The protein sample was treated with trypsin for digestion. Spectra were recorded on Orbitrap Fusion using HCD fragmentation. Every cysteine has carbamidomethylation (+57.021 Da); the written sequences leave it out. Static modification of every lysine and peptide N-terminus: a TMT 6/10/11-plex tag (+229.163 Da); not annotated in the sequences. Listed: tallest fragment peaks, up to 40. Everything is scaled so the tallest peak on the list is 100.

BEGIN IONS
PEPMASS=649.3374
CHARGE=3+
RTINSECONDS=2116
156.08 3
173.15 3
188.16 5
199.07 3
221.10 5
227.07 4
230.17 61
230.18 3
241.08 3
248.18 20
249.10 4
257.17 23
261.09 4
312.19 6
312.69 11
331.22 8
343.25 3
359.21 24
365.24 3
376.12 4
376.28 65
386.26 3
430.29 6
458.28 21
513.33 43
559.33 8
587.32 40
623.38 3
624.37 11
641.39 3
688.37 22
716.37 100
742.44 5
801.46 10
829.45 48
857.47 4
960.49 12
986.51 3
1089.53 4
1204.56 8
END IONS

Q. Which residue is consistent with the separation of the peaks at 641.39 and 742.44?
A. For a gap of 101.05, the match is threonine (T), with residue mass 101.05.

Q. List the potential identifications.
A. {"EVEELMEDTQHK": "confident"}

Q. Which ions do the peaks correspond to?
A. 716.37 is b4 | 376.28 is y1 | 230.17 is tag ion | 829.45 is b5 | 513.33 is y2 | 587.32 is b3 | 359.21 is b1 | 257.17 is y2^2 | 688.37 is a4 | 458.28 is b2 | 960.49 is b6 | 624.37 is y3-NH3 | 312.69 is y3-NH3^2 | 801.46 is a5 | 1204.56 is b8 | 331.22 is a1 | 559.33 is a3 | 430.29 is a2 | 742.44 is y4 | 261.09 is internal ME | 857.47 is y5 | 1089.53 is b7 | 376.12 is internal MED | 986.51 is y6 | 641.39 is y3 | 623.38 is y3-H2O

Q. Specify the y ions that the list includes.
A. y1, y2, y3, y4, y5 and y6.

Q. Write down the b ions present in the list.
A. b1, b2, b3, b4, b5, b6, b7 and b8.

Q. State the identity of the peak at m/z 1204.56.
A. m/z 1204.56 is b8: the first 8 residues (EVEELMED), charge 1+.

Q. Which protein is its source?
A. Dickkopf WNT signaling pathway inhibitor 3 (Dkk3, A0ABK0L6Y5), residues 53 to 64.